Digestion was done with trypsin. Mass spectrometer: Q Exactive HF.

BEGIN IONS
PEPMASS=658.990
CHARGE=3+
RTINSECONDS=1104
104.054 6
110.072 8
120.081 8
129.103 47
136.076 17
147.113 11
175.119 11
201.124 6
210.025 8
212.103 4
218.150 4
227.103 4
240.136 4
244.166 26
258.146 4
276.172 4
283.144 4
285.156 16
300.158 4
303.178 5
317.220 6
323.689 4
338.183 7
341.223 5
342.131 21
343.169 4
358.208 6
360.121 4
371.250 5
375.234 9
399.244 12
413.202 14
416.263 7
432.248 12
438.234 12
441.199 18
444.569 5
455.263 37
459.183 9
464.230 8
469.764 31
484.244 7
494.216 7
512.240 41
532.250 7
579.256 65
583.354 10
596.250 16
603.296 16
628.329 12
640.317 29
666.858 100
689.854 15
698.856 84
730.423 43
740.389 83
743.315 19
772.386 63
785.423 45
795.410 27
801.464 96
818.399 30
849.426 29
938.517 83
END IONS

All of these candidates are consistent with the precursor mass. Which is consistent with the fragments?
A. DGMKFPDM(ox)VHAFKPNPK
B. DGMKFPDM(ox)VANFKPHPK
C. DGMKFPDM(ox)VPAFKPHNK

DGMKFPDM(ox)VHAFKPNPK, option A. Totals of matched b and y ions: 12 for A, 7 for B and 6 for C.

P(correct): 0.99
Annotation:
y1: 147.113
y2: 244.166
y3: 358.208
y4: 455.263
y5: 583.354
y6: 730.423
y7: 801.464
y8: 938.517
y8++: 469.764
y12++: 698.856
y13++: 772.386
b5: 579.256
y1-H2O: 129.103
y4-NH3: 438.234
y12-CH4SO++: 666.858
y12-H2O++: 689.854
y13-CH4SO++: 740.389
int PN: 212.103
int KF: 276.172
int PDM(ox): 360.121
int GMKF: 464.230
int PDM(ox)VH: 596.250
immonium M: 104.054
immonium H: 110.072
immonium F: 120.081